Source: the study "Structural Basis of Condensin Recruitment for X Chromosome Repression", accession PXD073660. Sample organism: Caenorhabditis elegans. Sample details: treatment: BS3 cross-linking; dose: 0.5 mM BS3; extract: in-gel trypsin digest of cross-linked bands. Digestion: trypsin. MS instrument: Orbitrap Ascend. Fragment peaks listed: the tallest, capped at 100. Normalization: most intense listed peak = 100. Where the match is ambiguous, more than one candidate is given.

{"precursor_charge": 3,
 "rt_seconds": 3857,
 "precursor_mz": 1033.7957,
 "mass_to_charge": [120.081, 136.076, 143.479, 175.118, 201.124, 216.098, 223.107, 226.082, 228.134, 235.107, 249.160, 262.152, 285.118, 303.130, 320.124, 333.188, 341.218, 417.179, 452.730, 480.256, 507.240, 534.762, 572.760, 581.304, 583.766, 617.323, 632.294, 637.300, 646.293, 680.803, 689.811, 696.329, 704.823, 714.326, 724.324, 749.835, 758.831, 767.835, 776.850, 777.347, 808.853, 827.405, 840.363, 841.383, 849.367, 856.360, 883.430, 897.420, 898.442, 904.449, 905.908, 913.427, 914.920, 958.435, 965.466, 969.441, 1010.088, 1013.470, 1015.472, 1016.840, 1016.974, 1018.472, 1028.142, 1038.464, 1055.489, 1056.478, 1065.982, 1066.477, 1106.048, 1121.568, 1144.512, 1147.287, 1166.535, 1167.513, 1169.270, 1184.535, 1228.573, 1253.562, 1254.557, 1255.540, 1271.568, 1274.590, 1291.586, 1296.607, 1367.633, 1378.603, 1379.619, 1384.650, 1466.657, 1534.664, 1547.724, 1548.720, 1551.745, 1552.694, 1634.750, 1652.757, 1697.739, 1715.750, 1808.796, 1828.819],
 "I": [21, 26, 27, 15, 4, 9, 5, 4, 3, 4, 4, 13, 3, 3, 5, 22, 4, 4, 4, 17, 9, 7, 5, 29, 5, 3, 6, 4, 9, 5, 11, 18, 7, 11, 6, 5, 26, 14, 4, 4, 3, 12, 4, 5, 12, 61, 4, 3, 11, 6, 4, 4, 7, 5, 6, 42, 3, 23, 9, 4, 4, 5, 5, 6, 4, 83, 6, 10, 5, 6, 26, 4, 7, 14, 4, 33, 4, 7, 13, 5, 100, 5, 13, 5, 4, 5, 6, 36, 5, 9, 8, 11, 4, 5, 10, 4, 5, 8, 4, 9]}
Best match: M[+15.9949]STLH[+57.0215]ALADMFSSSYLSQSLC[+57.0215]DTFASR
Reliability: 65%
Also possible: something else [35%]
Neutral mass: 3098.365 Da
Marked peaks:
y(1)	175.118
y(2)	262.152
y(3)	333.188
y(4)	480.256
y(5)	581.304
y(6)	696.329
y(7)	856.360
y(8)	969.441
y(9)	1056.478
y(10)	1184.535
y(11)	1271.568
y(12)	1384.650
y(13)	1547.724
y(14)	1634.750
y(16)	1808.796
b(6)	714.326
b(7)	827.405
b(8)	898.442
b(9)	1013.470
b(9)++	507.240
b(10)	1144.512
b(10)++	572.760
b(11)	1291.586
b(11)++	646.293
b(12)	1378.603
b(12)++	689.811
b(14)	1552.694
b(14)++	776.850
b(15)	1715.750
b(16)	1828.819
b(16)++	914.920
b(17)++	958.435
b(19)++	1065.982
y(9)-H2O	1038.464
y(10)-H2O	1166.535
y(10)-NH3	1167.513
y(10)-H2O++	583.766
y(11)-H2O	1253.562
y(11)-NH3	1254.557
y(12)-NH3	1367.633
b(11)-H2O++	637.300
b(12)-H2O++	680.803
b(13)-H2O++	724.324
b(14)-H2O	1534.664
b(14)-H2O++	767.835
b(15)-H2O	1697.739
b(15)-H2O++	849.367
b(16)-H2O++	905.908
int. LS	201.124
int. SQ	216.098
int. FS	235.107
int. SQS-H2O	285.118
int. SQS	303.130
imm. F	120.081
imm. Y	136.076
b(14)++ 13C	777.347
b(19)++ 13C	1066.477
y(13) 13C	1548.720